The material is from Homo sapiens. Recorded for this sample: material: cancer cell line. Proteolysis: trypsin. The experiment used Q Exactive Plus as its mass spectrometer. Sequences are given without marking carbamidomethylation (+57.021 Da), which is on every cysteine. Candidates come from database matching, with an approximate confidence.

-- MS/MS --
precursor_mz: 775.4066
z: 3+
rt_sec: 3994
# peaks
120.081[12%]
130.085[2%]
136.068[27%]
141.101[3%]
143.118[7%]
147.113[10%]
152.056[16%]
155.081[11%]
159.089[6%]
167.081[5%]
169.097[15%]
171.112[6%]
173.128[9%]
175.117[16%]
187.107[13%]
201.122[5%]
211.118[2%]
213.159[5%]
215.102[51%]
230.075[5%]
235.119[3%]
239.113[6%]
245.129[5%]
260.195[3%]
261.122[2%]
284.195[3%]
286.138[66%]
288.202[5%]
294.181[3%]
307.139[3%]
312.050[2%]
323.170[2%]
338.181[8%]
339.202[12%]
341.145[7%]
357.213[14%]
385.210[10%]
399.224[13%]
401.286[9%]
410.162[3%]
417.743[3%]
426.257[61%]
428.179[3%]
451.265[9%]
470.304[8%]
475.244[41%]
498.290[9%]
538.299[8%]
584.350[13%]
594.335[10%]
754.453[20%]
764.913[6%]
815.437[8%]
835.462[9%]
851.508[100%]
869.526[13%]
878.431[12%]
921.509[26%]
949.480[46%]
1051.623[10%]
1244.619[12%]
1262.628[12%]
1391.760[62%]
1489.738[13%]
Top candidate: VDAVLVTHPGADSLPGLNS(ph)LLR
How sure: 99%
Modifications: phosphorylation on S19; Theoretical neutral mass: 2323.1937 Da; Precursor mass error: +1.8 ppm; Intensity explained: 80%; Bond coverage: 10 of 21; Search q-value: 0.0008; Source protein: Microtubule-associated protein 1S (MAP1S, Q66K74); Precursor neutral mass: 2323.198 Da
Peak assignments: {"851.508": "y8-H3PO4", "286.138": "b3", "1391.760": "y14-H3PO4", "426.257": "y8-H3PO4 2+", "215.102": "b2", "949.480": "y8", "475.244": "y8 2+", "921.509": "y18-H3PO4 2+", "754.453": "y7-H3PO4", "175.117": "y1", "357.213": "a4", "187.107": "a2", "584.350": "y5-H3PO4", "399.224": "int(DAVL)", "1489.738": "y14", "1262.628": "b13", "1244.619": "b13-H2O", "155.081": "int(PG)", "385.210": "b4", "1051.623": "y10-H3PO4", "498.290": "b5", "451.265": "int(LVTH)", "835.462": "b8", "173.128": "int(VT-CO)", "401.286": "y3", "815.437": "y16-H3PO4 2+", "470.304": "y4-H3PO4", "338.181": "int(VTH)", "143.118": "int(AV-CO)", "341.145": "int(PGAD)", "764.913": "y15-H3PO4 2+", "239.113": "int(TH)", "171.112": "int(AV)", "288.202": "y2", "213.159": "int(VL)", "201.122": "int(VT)", "235.119": "int(HP)", "284.195": "int(AVL)", "211.118": "int(TH-CO)"}